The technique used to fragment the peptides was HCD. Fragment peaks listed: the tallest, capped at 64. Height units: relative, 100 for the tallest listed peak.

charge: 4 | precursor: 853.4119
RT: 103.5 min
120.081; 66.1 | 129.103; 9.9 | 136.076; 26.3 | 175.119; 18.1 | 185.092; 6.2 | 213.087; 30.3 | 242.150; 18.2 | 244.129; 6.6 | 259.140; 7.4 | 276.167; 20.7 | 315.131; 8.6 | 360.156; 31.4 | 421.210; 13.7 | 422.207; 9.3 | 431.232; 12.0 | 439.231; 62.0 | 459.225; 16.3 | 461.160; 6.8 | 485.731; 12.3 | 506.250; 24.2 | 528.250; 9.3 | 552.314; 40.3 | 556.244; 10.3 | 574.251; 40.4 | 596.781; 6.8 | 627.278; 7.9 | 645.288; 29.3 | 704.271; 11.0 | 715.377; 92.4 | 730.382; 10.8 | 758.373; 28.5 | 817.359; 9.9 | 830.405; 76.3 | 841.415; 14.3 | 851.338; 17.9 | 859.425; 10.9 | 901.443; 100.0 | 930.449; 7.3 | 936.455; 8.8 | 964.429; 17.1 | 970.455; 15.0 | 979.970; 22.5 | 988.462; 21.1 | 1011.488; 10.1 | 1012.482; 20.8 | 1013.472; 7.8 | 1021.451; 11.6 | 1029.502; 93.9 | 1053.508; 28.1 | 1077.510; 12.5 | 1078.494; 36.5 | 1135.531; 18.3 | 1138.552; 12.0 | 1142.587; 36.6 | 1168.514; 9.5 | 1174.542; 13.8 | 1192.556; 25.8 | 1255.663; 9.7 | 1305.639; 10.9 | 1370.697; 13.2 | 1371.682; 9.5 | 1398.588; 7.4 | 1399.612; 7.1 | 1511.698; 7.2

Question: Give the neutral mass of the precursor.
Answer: Neutral mass = 4 × (m/z − 1.00728) = 3409.618 Da.

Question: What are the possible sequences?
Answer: PDFVDALTEFGIFSEEDKDIIQADYLYTR (confidence 99%)

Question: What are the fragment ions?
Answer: immonium F at 120.081; immonium Y at 136.076; y1 at 175.119; a2 at 185.092; b2 at 213.087; internal IQ at 242.150; internal DK at 244.129; y2-17 at 259.140; y2 at 276.167; internal QAD at 315.131; b3 at 360.156; y3-17 at 422.207; a4 at 431.232; y3 at 439.231; b4 at 459.225; y8-18^2 at 506.250; y4 at 552.314; b5-18 at 556.244; b5 at 574.251; b6-18 at 627.278; b6 at 645.288; y5 at 715.377; a7 at 730.382; b7 at 758.373; y6 at 830.405; b8-18 at 841.415; b8 at 859.425; y7 at 901.443; y15^2 at 936.455; b9-18 at 970.455; y16^2 at 979.970; b9 at 988.462; y8-18 at 1011.488; y8-17 at 1012.482; y8 at 1029.502; y17^2 at 1053.508; b19^2 at 1078.494; b10 at 1135.531; y19^2 at 1138.552; y9 at 1142.587; b11-18 at 1174.542; b11 at 1192.556; y10 at 1255.663; b12 at 1305.639; y11 at 1370.697